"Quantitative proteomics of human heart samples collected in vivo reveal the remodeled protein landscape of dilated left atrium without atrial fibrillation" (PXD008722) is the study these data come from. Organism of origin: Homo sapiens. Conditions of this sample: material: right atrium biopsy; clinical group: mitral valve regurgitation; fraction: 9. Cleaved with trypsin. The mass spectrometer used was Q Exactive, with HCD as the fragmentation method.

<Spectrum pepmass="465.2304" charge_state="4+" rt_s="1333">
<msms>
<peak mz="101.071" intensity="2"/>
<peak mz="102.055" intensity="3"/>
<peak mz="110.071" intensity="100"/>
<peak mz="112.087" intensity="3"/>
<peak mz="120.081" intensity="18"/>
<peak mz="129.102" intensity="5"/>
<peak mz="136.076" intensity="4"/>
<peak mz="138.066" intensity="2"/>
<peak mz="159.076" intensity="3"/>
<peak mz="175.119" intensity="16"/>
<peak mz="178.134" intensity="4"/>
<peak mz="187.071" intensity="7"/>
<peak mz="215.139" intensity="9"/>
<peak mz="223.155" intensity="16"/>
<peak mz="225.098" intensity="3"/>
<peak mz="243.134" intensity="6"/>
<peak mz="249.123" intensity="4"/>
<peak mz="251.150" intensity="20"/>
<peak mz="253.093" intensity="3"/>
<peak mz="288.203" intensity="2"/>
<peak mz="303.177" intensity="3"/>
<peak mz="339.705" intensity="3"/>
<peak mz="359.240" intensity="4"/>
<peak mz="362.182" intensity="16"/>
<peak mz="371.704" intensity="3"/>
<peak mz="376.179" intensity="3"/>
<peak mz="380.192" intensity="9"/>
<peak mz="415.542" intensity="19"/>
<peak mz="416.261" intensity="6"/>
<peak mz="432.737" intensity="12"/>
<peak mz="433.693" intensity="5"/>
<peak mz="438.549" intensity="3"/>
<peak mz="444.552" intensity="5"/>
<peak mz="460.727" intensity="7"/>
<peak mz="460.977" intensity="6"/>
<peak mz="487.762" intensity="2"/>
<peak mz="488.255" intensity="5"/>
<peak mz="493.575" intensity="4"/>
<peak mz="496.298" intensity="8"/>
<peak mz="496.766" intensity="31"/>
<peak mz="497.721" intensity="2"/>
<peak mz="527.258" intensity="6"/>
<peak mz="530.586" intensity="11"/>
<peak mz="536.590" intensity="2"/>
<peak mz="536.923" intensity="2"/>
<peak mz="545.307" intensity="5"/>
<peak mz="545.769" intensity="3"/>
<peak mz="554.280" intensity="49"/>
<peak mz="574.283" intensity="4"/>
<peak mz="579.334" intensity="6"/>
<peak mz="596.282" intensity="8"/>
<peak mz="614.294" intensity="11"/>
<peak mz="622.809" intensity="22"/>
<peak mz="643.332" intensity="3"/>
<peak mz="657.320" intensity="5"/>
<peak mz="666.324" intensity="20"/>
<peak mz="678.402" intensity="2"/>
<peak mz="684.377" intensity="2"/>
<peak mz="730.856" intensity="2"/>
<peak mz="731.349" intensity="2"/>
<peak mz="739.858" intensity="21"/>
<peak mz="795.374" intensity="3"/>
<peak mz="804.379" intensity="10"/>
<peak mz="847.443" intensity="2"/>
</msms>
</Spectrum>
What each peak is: y1 +R at 175.119, y2 +Q at 303.177, y3 +L at 416.261, y4 +E at 545.307, y6^2 +YR at 432.737, y7^2 +Q at 496.766, y8^2 +D at 554.280, y9^2 +H at 622.809, y9^3 at 415.542, y10^2 +S at 666.324, y10^3 at 444.552, y11^2 +F at 739.858, y11^3 at 493.575, y12^2 +E at 804.379, y12^3 at 536.590, y13^3 +L at 574.283, b2 +HL at 251.150, b3 +E at 380.192, b4 +F at 527.258, b5 +S at 614.294, b6^2 +H at 376.179, b7^2 +D at 433.693, b8^2 +Q at 497.721, y5-NH3 at 684.377, y6-NH3 at 847.443, y7-H2O^2 at 487.762, y7-NH3^2 at 488.255, y8-NH3^2 at 545.769, y10-H2O^2 at 657.320, y11-H2O^2 at 730.856, y11-NH3^2 at 731.349, y12-H2O^2 at 795.374, b3-H2O at 362.182, b5-H2O at 596.282, a2 at 223.155, precursor-H2O^4 at 460.727, precursor-NH3^4 at 460.977, int LE-CO at 215.139, int SH at 225.098, int LE at 243.134, int HD at 253.093, immonium Q at 101.071, immonium E at 102.055, immonium H at 110.071, immonium R-NH3 at 112.087, immonium F at 120.081, immonium Y at 136.076, y12^3 13C at 536.923
Proposed peptide: HLEFSHDQYRELQR - 0.99
Theoretical neutral mass: 1856.8918 Da | Precursor mass error: +0.4 ppm | Matched intensity: 88% | Backbone bonds with an ion: 12 of 13 | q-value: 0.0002 | From protein: N-acetylneuraminate-9-phosphate synthase (NANS, Q9NR45) | Protein positions: 87-100 | Precursor neutral mass: 1856.892 Da